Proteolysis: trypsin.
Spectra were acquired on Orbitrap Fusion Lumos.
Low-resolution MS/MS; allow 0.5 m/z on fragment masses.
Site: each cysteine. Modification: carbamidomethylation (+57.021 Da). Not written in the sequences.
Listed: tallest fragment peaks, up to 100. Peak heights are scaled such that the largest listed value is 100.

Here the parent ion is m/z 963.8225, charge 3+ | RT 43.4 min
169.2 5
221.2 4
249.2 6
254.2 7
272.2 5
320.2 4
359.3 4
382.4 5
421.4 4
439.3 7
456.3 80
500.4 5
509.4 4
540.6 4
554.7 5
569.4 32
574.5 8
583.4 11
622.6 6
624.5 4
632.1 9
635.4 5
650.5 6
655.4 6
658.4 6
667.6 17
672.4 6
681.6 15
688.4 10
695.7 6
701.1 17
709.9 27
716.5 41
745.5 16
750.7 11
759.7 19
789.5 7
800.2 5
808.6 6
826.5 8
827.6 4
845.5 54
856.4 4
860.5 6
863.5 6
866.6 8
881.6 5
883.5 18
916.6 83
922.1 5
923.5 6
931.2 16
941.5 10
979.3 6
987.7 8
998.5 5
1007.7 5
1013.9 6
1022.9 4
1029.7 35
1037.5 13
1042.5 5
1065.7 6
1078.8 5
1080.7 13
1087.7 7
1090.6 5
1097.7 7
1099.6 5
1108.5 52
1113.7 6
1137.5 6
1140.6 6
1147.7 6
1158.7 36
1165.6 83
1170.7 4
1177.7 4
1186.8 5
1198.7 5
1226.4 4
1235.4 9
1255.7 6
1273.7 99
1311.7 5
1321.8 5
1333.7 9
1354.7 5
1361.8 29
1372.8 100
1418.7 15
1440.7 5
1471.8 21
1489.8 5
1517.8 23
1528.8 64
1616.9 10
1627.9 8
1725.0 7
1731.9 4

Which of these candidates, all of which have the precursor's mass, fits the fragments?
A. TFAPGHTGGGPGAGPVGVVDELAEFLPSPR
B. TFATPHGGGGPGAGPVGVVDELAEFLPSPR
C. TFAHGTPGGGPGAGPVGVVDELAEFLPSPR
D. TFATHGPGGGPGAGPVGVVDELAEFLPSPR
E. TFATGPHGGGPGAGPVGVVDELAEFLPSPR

Answer: B

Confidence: secure
What each peak is:
221.2: a2
249.2: b2
254.2: y2-18
272.2: y2
320.2: b3
359.3: y3
439.3: y4-17
456.3: y4
569.4: y5
583.4: b14^2+
632.1: b15^2+
655.4: b6
681.6: b16^2+
701.1: b17-18^2+
709.9: b17^2+
716.5: y6
750.7: b18-18^2+
759.7: b18^2+
826.5: b9
845.5: y7
866.6: b20^2+
883.5: b10
916.6: y8
931.2: b21^2+
987.7: b22^2+
1029.7: y9
1037.5: b12
1087.7: b24^2+
1090.6: b13-18
1108.5: b13
1140.6: y10-18
1158.7: y10
1165.6: b14
1177.7: y25-18^2+
1186.8: y25^2+
1235.4: y26^2+
1255.7: y11-18
1273.7: y11
1333.7: a16
1354.7: y12-18
1361.8: b16
1372.8: y12
1418.7: b17
1471.8: y13
1517.8: b18
1528.8: y14
1616.9: b19
1627.9: y15
1725.0: y16
1731.9: b20